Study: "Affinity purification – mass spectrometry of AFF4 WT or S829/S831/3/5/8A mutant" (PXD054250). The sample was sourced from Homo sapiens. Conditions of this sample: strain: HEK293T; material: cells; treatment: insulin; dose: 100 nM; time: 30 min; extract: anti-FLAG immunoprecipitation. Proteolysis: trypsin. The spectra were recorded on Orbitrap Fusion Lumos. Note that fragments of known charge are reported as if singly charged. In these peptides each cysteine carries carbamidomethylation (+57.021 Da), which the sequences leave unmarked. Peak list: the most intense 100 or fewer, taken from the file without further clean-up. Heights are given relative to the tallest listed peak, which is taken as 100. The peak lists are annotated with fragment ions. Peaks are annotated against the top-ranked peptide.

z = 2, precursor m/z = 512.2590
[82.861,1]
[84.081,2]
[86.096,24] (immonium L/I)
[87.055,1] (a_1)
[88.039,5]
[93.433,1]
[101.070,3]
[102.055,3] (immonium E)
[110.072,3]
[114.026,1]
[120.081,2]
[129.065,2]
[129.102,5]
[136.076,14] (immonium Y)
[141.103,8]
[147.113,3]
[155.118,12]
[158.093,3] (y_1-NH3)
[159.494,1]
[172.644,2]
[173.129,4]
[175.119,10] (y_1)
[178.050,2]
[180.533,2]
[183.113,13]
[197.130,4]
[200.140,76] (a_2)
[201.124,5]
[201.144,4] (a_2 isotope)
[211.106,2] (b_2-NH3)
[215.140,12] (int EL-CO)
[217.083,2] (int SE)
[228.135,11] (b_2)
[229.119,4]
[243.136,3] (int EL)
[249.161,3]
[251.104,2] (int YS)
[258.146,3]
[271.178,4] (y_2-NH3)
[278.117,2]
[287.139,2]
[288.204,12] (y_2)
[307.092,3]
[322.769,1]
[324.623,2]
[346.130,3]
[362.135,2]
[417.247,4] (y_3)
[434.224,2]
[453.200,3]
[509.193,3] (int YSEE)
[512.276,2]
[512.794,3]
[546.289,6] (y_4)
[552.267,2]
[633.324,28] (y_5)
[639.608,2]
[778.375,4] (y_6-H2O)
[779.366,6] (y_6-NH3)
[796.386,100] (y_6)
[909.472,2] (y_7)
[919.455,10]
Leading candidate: NIYSEELR, near certain, 99%
Mods: none
Chemical formula: C44H70N12O16
Bonds covered: 7 of 7
From protein: Prelamin-A/C (LMNA, P02545)
Neutral mass: 1022.503 Da